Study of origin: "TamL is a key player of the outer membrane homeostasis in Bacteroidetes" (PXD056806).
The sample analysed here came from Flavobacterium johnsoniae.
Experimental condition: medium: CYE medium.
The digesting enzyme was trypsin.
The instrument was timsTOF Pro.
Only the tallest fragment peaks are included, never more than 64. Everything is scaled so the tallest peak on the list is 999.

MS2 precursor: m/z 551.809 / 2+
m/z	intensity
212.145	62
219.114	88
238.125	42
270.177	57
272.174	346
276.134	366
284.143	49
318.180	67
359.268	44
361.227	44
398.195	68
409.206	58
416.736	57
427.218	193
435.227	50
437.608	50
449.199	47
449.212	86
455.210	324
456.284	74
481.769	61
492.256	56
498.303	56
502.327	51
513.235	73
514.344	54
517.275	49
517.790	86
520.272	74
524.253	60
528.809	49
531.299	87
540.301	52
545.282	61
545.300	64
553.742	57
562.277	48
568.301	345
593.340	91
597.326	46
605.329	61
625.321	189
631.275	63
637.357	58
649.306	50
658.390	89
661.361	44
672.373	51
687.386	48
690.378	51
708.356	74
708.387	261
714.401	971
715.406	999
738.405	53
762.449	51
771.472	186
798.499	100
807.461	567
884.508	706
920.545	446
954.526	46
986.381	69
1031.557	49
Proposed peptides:
#1 AFGIPDIELK: 0.99
Mods: none
Formula: C52H83N11O15
Theoretical neutral mass: 1101.6070 Da
Backbone bonds with an ion: 5 of 9
Protein match: AsmA family protein (Fjoh_1548, A5FJN3)
Precursor neutral mass: 1101.603 Da
Order taken from the database: P5-D6, I7-K10
Fragment assignments: 219.114 -> b2 | 276.134 -> b3 | 318.180 -> internal FGI | 455.210 -> internal PDIE | 502.327 -> y4 | 568.301 -> internal PDIEL | 714.401 -> y6 | 884.508 -> y8 | 1031.557 -> y9